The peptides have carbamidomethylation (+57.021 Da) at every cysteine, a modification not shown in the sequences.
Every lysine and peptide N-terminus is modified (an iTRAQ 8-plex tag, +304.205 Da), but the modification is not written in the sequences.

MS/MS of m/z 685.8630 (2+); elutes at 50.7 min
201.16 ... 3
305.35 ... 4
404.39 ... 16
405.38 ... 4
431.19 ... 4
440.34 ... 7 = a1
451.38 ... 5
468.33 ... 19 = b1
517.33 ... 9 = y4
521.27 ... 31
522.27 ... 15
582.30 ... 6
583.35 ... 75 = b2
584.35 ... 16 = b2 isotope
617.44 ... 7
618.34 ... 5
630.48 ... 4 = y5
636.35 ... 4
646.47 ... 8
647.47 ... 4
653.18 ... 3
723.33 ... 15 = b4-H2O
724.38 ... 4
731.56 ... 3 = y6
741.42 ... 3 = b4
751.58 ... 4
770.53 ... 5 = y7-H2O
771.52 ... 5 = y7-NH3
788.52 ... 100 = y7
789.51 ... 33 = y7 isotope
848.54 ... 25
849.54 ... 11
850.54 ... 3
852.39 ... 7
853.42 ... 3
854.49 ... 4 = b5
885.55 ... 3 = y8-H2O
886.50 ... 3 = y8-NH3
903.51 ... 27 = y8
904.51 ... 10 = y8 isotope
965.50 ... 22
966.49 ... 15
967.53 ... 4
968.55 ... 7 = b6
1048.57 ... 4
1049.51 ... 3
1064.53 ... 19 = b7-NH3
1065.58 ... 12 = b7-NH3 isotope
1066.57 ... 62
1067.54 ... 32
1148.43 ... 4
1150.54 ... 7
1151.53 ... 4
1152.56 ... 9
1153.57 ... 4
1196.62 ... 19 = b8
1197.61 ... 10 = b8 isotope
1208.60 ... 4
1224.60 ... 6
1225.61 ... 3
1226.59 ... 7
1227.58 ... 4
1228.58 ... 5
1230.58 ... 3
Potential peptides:
1. YN(deam)GTLNLDR, 99%
Molecular formula: C52[13C]7H95N16[15N]O20
Theoretical neutral mass: 1369.7144 Da
Share of listed intensity explained: 52%
Backbone bonds with an ion: 7 of 8
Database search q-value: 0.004
Precursor neutral mass: 1369.711 Da

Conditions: Sample origin: Rattus rattus. Sample details: material: INS-1E insulinoma cells; strain: INS-1E. Proteins were subjected to digestion with trypsin. Mass spectrometer: LTQ Orbitrap Velos. Fragmentation method: CID. Fragments were measured at unit resolution, so match them within 0.5 m/z.